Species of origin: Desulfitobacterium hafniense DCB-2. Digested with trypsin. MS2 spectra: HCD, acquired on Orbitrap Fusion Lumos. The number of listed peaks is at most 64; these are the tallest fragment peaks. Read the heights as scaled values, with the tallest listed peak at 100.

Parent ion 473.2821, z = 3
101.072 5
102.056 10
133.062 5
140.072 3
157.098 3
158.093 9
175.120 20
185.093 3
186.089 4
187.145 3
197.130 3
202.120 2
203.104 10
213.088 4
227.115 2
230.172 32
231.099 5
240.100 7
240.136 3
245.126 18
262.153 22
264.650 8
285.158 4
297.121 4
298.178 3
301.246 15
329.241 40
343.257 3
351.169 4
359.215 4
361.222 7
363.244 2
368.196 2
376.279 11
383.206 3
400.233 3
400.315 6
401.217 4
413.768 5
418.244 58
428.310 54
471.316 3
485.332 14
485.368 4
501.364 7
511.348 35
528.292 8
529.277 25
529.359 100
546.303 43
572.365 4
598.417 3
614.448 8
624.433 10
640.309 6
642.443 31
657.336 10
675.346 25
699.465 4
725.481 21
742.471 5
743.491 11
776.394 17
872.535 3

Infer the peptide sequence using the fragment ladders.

The precursor is at m/z 473.2821, its charge is 3+, and its neutral mass is 1416.824 Da.

y series, C-terminal residue first, counted from water plus a proton (19.018):
y1 175.120: +156.102 = R
y2 262.153: +87.033 = S
y3 361.222: +99.069 = V
y4 418.244: +57.022 = G
y5 546.303: +128.059 = Q
y6 675.346: +129.043 = E
y7 776.394: +101.048 = T
MH+ exceeds the last y ion by 641.44, corresponding to residues left unassigned

The b-ion series, read from the N-terminus, with a start of 1.007 (one proton):
b1 329.241: +328.234 = V with the terminal +229.16
b2 428.310: +99.069 = V
b3 529.359: +101.049 = T
b4 642.443: +113.084 = L/I
b5 743.491: +101.048 = T
b6 872.535: +129.044 = E

The peptide [TMT6plex]-VVTLTEQGVSR is the match, with a theoretical mass of 1416.814 Da. Telling L from I takes more than these masses.

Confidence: very high, 99%
Matched peaks:
175.120 y1 +R
262.153 y2 +S
361.222 y3 +V
418.244 y4 +G
546.303 y5 +Q
675.346 y6 +E
776.394 y7 +T
329.241 b1 +[TMT6plex]-V
428.310 b2 +V
529.359 b3 +T
642.443 b4 +L
743.491 b5 +T
872.535 b6 +E
158.093 y1-NH3
245.126 y2-NH3
400.233 y4-H2O
401.217 y4-NH3
528.292 y5-H2O
529.277 y5-NH3
264.650 y5-H2O^2
657.336 y6-H2O
511.348 b3-H2O
624.433 b4-H2O
725.481 b5-H2O
301.246 a1
400.315 a2
501.364 a3
614.448 a4
157.098 int(GV)
186.089 int(QG)
203.104 int(TE-CO)
213.088 int(TE-H2O)
231.099 int(TE)
285.158 int(QGV)
101.072 immonium Q
102.056 immonium E
230.172 whole tag